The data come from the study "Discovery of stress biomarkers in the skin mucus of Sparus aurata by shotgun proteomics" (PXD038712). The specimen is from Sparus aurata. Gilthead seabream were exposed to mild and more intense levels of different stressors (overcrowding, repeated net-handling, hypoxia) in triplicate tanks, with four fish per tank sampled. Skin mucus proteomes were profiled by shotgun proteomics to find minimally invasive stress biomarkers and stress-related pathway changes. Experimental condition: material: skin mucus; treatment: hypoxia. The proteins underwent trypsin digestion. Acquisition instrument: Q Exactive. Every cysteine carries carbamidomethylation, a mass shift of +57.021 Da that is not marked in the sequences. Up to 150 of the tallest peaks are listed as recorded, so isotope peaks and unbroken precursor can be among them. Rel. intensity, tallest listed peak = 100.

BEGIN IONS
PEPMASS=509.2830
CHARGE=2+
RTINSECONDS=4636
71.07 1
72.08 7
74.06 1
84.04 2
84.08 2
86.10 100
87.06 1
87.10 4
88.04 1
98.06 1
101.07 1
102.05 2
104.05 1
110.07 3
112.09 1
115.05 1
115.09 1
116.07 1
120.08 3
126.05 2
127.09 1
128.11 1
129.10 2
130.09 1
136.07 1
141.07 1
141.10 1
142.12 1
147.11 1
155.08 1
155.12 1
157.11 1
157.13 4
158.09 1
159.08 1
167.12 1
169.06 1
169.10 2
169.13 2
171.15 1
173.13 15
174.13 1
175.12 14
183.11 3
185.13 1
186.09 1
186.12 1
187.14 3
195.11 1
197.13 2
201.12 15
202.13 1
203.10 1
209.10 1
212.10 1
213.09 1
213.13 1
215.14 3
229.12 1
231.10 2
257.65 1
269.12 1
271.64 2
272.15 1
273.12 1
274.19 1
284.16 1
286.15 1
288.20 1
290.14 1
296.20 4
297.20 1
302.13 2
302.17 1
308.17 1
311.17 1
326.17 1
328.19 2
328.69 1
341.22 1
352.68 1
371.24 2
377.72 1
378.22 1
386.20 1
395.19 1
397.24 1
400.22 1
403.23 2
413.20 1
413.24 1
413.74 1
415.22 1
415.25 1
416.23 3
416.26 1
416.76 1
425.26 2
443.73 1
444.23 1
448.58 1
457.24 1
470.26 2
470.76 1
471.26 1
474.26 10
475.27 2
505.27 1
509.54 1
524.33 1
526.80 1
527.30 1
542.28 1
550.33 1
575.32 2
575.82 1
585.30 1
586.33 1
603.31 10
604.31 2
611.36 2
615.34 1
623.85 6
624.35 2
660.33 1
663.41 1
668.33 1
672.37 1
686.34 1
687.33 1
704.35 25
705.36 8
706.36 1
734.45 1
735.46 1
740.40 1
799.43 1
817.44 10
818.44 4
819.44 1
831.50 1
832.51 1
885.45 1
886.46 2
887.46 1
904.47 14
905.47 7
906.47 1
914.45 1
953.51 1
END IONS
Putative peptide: ISITEALDR 99%
Modified residues: none
Elemental formula: C43H76N12O16
Monoisotopic mass: 1016.5502 Da
Protein: Desmoplakin b (LOC115591463, A0A671W225)
Position in protein: 4435-4443
Species: Sparus aurata
Measured neutral mass: 1016.551 Da
Order not shown by the fragments: none
Assigned peaks: 175.12 [y1], 290.14 [y2], 403.23 [y3], 474.26 [y4], 603.31 [y5], 704.35 [y6], 352.68 [y6++], 817.44 [y7], 904.47 [y8], 201.12 [b2], 415.25 [b4], 157.11 [y1-H2O], 158.09 [y1-NH3], 273.12 [y2-NH3], 386.20 [y3-NH3], 457.24 [y4-NH3], 585.30 [y5-H2O], 686.34 [y6-H2O], 687.33 [y6-NH3], 799.43 [y7-H2O], 400.22 [y7-H2O++], 886.46 [y8-H2O], 443.73 [y8-H2O++], 183.11 [b2-H2O], 296.20 [b3-H2O], 397.24 [b4-H2O], 173.13 [a2], 187.14 [internal-IT-CO], 197.13 [internal-IT-H2O], 203.10 [internal-TE-CO], 213.09 [internal-TE-H2O], 215.14 [internal-IT], 229.12 [internal-LD], 231.10 [internal-TE], 284.16 [internal-SIT-H2O], 302.13 [internal-TEA], 302.17 [internal-SIT], 415.22 [internal-ITEA], 74.06 [imm T], 84.04 [imm E-H2O], 86.10 [imm L/I], 88.04 [imm D], 102.05 [imm E], 112.09 [imm R-NH3], 87.10 [imm L/I isotope], 174.13 [a2 isotope], 202.13 [b2 isotope], 297.20 [b3-H2O isotope], 444.23 [y8-H2O++ isotope], 475.27 [y4 isotope], 604.31 [y5 isotope], 705.36 [y6 isotope], 706.36 [y6 2nd isotope], 818.44 [y7 isotope], 819.44 [y7 2nd isotope], 887.46 [y8-H2O isotope], 905.47 [y8 isotope], 906.47 [y8 2nd isotope]
Further peaks fit a co-eluting peptide: ALPPPVNVESVHLR (3+, m/z 509.96): 185.13 [b2], 288.20 [y2], 425.26 [y3], 524.33 [y4], 611.36 [y5], 740.40 [y6], 953.51 [y8]